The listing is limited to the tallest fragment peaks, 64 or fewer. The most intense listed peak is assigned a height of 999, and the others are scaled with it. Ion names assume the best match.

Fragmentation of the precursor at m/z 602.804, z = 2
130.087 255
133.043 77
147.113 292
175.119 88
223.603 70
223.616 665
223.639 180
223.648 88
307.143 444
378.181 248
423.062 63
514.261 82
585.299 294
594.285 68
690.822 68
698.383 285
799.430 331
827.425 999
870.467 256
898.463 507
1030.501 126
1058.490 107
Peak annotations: 147.113 is y1 +K, 307.143 is y2 +C(+57.02), 378.181 is y3 +A, 514.261 is b4, 585.299 is b5 +A, 698.383 is b6 +L, 827.425 is b7 +E, 898.463 is b8 +A, 1058.490 is b9 +C(+57.02), 130.087 is y1-NH3, 799.430 is a7, 870.467 is a8, 1030.501 is a9, 594.285 is parent-NH3²⁺, 133.043 is imm(C(cam))
Interpretation: RVEEALEAC(+57.02)K (prob. 99%)
Modifications: carbamidomethylation on C9; Chemical formula: C49H85N15O18S; Calculated monoisotopic mass: 1203.5918 Da; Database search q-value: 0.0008; Residues the ladder does not order: R1-E4

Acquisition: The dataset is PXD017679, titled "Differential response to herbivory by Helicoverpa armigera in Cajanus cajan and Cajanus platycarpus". This one is from Cajanus cajan. Experimental condition: material: leaf. The peptides result from digestion with trypsin. MS/MS acquired on Q Exactive HF.